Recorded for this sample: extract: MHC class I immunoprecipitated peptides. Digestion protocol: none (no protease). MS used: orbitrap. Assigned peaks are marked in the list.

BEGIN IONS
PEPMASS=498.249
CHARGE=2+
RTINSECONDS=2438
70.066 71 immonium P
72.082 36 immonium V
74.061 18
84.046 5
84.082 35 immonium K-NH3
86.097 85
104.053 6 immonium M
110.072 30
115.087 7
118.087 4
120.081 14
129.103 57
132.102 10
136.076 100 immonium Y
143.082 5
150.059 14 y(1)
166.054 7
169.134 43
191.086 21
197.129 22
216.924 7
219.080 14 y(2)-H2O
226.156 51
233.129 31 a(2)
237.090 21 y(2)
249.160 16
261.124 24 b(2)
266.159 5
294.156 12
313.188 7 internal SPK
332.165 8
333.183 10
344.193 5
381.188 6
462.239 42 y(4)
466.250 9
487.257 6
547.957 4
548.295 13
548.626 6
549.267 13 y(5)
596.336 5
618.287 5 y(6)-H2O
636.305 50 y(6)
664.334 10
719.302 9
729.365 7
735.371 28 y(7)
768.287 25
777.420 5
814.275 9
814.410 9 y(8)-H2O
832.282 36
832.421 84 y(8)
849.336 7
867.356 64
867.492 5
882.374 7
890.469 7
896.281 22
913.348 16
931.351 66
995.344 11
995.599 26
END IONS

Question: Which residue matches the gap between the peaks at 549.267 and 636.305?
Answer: The gap comes to 87.038. The residue that fits is serine (S), residue mass 87.032.

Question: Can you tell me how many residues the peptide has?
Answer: Number of residues: 9.

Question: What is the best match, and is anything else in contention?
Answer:
1) YPVSSPKSM (almost certain, 99%)

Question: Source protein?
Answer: Polyamine-transporting ATPase 13A3 (ATP13A3, Q9H7F0), residues 94 to 102.